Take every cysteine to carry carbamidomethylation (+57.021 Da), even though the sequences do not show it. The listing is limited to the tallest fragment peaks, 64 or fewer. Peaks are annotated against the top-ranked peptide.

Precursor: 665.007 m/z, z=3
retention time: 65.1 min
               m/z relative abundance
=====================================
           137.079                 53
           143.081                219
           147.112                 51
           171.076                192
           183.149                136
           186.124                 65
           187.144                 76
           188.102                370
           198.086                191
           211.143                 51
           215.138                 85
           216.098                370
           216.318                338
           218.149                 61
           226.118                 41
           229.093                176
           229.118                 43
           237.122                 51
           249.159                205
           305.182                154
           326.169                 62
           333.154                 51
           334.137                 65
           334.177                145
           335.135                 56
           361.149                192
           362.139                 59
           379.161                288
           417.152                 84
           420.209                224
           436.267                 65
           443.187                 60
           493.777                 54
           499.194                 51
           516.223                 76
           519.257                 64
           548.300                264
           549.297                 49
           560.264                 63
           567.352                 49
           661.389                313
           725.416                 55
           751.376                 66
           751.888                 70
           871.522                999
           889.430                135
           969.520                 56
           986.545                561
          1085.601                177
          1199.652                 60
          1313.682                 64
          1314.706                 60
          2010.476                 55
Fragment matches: y8 (871.522) | y9 (986.545) | a2 (188.102) | b2 (216.098) | y6 (661.389) | b3 (379.161) | y5 (548.300) | y4 (420.209) | b3-H2O (361.149) | b2-H2O (198.086) | y10 (1085.601) | internal-NN (229.093) | y3 (305.182) | internal-YIG (334.177) | internal-PI-CO (183.149) | internal-GMNN (417.152) | y14^2+ (751.376) | y8^2+ (436.267) | y12 (1313.682) | internal-DPI (326.169) | y2 (218.149) | internal-NNVD (443.187) | y11 (1199.652) | b3-NH3 (362.139) | y9-NH3 (969.520) | y9^2+ (493.777) | internal-PI (211.143) | y1 (147.112) | internal-PILKD (567.352)
ID: NTYIGMNNVDPILKDSAK, probability 0.99
Theoretical neutral mass: 1991.9986 Da
Matched intensity: 71%
Backbone bonds with an ion: 14 of 17
Taxon: Streptococcus mutans
Neutral mass: 1991.999 Da

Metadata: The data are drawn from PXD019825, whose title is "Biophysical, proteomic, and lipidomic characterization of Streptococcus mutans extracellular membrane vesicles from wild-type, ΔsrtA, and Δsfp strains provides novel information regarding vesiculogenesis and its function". Sample organism: Streptococcus mutans serotype C. Sample conditions: material: cytoplasmic membrane; medium: Terleckyj defined medium; genotype: sfp deletion. Digestion of the proteins employed trypsin. These spectra were measured on Q Exactive HF.